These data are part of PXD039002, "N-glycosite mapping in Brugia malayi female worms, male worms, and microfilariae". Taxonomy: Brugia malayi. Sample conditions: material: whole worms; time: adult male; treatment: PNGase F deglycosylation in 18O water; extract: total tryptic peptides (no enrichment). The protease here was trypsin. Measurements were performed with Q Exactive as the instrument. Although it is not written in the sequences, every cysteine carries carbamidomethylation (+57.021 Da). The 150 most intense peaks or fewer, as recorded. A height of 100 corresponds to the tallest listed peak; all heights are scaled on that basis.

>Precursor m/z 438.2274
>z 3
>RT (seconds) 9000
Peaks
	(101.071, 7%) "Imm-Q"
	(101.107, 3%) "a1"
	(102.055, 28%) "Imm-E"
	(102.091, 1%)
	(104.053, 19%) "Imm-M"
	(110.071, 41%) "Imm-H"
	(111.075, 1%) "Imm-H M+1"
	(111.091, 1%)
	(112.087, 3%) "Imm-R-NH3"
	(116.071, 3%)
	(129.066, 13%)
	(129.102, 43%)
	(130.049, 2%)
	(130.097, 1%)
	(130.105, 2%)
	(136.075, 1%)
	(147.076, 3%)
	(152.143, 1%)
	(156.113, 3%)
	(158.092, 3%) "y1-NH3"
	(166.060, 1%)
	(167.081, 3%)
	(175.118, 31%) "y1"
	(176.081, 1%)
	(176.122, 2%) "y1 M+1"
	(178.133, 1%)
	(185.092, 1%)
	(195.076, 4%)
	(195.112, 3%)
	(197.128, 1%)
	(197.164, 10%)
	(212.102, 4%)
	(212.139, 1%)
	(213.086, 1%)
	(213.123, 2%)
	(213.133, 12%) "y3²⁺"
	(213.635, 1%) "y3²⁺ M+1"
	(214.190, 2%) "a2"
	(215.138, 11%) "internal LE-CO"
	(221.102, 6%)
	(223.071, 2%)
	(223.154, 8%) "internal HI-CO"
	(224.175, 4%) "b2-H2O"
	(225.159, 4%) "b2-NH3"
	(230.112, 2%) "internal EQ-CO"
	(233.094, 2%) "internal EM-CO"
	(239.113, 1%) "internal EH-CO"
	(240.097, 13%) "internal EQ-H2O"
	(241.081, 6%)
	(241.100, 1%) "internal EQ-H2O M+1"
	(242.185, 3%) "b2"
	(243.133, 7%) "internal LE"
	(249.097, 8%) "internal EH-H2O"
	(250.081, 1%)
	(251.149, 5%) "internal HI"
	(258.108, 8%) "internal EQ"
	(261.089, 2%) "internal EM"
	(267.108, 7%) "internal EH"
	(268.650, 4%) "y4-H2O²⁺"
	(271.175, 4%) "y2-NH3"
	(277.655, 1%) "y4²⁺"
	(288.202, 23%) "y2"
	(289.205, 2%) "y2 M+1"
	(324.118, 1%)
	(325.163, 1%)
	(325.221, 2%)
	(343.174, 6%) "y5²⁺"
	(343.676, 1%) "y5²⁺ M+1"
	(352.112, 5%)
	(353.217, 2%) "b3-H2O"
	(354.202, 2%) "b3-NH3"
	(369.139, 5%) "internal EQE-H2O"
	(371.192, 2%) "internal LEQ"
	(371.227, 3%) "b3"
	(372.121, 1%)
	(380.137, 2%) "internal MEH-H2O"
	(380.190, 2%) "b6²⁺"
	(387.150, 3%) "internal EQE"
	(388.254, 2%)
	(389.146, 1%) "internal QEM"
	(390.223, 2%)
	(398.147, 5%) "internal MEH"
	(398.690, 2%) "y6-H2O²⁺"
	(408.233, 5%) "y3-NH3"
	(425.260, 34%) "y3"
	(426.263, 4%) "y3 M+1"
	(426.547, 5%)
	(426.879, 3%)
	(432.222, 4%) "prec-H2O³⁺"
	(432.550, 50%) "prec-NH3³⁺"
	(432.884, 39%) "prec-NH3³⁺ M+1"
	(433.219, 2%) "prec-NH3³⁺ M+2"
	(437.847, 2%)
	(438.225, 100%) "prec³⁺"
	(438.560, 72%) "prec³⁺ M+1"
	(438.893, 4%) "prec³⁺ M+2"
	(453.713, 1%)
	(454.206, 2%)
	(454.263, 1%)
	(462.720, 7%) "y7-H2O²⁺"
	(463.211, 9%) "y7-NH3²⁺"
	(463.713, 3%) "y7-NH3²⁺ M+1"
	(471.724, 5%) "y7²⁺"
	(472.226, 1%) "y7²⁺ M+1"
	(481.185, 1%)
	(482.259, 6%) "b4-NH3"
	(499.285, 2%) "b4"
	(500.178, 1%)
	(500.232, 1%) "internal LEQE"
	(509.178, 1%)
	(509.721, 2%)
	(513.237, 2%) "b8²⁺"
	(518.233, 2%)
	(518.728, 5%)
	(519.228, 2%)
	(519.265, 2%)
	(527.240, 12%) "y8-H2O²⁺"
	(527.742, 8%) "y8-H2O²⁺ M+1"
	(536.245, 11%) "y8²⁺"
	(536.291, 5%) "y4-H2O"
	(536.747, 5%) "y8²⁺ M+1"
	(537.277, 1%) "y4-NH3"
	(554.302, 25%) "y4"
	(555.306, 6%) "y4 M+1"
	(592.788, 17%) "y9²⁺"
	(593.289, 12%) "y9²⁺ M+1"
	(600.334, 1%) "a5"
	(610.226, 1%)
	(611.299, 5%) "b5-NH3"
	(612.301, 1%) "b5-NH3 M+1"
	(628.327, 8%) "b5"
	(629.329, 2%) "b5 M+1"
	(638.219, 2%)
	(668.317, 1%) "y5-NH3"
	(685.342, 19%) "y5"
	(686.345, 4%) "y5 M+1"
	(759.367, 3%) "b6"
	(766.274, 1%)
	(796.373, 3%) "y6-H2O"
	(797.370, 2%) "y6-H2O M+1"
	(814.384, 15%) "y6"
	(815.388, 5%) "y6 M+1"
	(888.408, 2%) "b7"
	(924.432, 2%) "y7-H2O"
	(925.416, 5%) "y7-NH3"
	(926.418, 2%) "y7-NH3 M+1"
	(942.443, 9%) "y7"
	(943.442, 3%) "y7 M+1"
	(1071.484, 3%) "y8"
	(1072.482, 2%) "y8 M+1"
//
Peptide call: KLEQEMEHIR - high
Modifications: none | Formula: C55H93N17O18S | Monoisotopic mass: 1311.6605 Da | Precursor error: -0.1 ppm | Bonds covered: 9 of 9 | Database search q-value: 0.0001